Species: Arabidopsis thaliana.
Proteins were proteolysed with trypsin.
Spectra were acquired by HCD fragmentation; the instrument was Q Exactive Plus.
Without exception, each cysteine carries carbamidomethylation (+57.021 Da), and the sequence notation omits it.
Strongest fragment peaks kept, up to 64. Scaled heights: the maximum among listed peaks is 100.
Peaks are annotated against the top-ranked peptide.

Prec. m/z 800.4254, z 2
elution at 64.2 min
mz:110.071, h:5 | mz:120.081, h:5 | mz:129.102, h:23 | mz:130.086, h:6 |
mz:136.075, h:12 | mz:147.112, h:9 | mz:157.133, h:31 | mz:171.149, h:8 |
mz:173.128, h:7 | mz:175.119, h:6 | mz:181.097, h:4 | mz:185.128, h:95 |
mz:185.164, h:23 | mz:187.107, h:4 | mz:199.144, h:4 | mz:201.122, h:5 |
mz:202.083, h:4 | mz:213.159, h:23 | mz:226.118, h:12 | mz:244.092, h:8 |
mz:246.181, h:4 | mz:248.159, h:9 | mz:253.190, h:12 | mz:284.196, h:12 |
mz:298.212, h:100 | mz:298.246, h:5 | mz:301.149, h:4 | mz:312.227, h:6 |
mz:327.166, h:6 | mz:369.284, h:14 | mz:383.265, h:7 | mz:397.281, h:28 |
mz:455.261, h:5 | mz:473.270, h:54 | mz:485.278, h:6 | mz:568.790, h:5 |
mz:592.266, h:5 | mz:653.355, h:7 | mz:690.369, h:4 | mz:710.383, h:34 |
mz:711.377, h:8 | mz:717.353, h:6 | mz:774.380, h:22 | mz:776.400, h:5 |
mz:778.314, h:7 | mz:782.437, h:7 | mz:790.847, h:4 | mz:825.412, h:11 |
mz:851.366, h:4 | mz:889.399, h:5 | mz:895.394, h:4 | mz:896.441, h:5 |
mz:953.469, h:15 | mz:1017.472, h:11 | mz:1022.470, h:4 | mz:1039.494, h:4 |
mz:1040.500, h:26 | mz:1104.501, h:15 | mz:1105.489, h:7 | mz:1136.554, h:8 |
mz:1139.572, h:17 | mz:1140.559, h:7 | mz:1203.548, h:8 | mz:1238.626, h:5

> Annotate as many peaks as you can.
* 129.102 = y1-H2O
* 130.086 = y1-NH3
* 147.112 = y1
* 157.133 = a2
* 171.149 = VV-CO internal
* 185.128 = b2
* 185.164 = LV-CO internal
* 187.107 = VS internal
* 199.144 = VV internal
* 213.159 = LV internal
* 226.118 = PQ internal
* 244.092 = GAD internal
* 248.159 = y2
* 298.212 = b3
* 312.227 = LVV internal
* 327.166 = PQT internal
* 369.284 = a4
* 397.281 = b4
* 455.261 = y4-H2O
* 473.270 = y4
* 653.355 = y6-CH4SO
* 710.383 = y7-CH4SO
* 717.353 = y6
* 774.380 = y7
* 825.412 = y8-CH4SO
* 889.399 = y8
* 896.441 = y9-CH4SO
* 953.469 = y10-CH4SO
* 1017.472 = y10
* 1040.500 = y11-CH4SO
* 1104.501 = y11
* 1139.572 = y12-CH4SO
* 1203.548 = y12
* 1238.626 = y13-CH4SO

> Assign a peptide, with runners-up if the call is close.
AILVVSGADGPM[+15.9949]PQTK
Probability: 0.98